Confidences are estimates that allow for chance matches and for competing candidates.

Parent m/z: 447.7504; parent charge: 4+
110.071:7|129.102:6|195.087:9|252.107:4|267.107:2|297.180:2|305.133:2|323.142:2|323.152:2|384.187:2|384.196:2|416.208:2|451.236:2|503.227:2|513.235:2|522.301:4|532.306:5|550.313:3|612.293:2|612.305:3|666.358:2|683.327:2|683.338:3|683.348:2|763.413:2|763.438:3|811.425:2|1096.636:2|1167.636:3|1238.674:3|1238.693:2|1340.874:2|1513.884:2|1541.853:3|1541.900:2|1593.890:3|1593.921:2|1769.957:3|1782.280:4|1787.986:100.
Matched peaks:
110.07  Imm-H
195.09  b2
252.11  b3
305.13  b4-H2O
323.14  b4
384.19  y3
451.24  b5
513.24  y4
532.31  b6-H2O
550.31  b6
612.29  y5
683.34  y6
763.41  b9
811.43  y7
1167.64  y11
1238.67  y12
1541.85  b16
1593.89  y16
What it could be:
- GHGAKVAAALTKAVEHLD [confident, 99%]
Formula: C78H130N24O24
Matched intensity: 28%
Bonds covered: 13 of 17
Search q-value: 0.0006
Observed mass: 1786.972 Da

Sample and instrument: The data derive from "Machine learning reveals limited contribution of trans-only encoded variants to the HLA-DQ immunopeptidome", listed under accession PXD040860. Sample: Homo sapiens. The sample: run type: fraction series; strain: IHW09090; material: HLA-homozygous B lymphoblastoid cells; medium: RPMI with 15% fetal bovine serum and sodium pyruvate; extract: HLA-DQ-bound peptides (SPVL3 antibody affinity eluate); fraction: RP-HPLC fraction 22. The peptides were analyzed without enzymatic digestion. The instrument used was TripleTOF 5600.